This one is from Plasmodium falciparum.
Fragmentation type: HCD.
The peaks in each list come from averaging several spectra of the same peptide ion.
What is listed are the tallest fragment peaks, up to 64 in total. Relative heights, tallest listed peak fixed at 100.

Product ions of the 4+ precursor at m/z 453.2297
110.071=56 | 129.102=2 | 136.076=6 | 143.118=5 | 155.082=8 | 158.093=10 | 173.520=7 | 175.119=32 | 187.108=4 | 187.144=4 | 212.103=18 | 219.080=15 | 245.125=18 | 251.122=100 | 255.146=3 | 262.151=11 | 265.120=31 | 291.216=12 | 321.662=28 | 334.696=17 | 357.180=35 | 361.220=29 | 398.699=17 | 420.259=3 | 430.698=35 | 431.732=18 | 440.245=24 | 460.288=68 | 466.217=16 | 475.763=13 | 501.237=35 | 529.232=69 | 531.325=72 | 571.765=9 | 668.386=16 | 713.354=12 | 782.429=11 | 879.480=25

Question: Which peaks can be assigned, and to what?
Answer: y1 +R 175.119, y2 +S 262.151, y3 +V 361.220, y4 +V 460.288, y5 +A 531.325, y6 +H 668.386, y6²⁺ 334.696, y7 +N 782.429, y8 +P 879.480, y8²⁺ 440.245, y9²⁺ +A 475.763, b3 +(+144.10)-SC(+57.02)H 529.232, b3²⁺ 265.120, b4²⁺ +L 321.662, b5 +A 713.354, b5²⁺ 357.180, b6²⁺ +M(+15.99) 430.698, b7²⁺ +A 466.217, b9²⁺ +PN 571.765, y1-NH3 158.093, y2-NH3 245.125, y8-NH3²⁺ 431.732, a3 501.237, int(VS) 187.108, int(PN) 212.103, int(AM(+15.99)) 219.080, Imm-H 110.071

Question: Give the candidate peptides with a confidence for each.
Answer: (+144.10)-SC(+57.02)HLAM(+15.99)APNHAVVSR
Estimated probability: 99%

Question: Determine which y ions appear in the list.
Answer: y1, y2, y3, y4, y5, y6, y7, y8 and y9.

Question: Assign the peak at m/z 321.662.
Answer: The peak at m/z 321.662 is the ion b4²⁺, which here means the first 4 residues (SCHL), charge 2+.

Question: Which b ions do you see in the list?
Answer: b3, b4, b5, b6, b7 and b9.